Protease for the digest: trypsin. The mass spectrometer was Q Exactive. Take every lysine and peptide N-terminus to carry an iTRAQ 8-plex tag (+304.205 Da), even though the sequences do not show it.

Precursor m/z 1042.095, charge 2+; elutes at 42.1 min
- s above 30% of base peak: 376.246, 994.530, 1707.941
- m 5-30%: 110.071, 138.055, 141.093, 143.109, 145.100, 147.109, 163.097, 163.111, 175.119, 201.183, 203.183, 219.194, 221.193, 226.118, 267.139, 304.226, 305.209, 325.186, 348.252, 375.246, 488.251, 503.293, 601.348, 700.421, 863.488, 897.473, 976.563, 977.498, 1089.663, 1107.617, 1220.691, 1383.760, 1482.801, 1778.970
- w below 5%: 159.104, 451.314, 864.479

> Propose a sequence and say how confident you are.
APQVYILPPPAEQLSR
Probability correct: 99%

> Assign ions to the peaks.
{"175.119": "y1", "226.118": "internal PQ", "305.209": "intact tag", "325.186": "internal PQV", "348.252": "a1", "376.246": "b1", "488.251": "internal PQVY", "503.293": "y4", "700.421": "b4", "863.488": "b5", "897.473": "y8", "976.563": "b6", "977.498": "y9-NH3", "994.530": "y9", "1089.663": "b7", "1107.617": "y10", "1220.691": "y11", "1383.760": "y12", "1707.941": "y15"}

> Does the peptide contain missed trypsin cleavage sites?
Count: 0.

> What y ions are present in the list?
y1, y4, y8, y9, y10, y11, y12 and y15.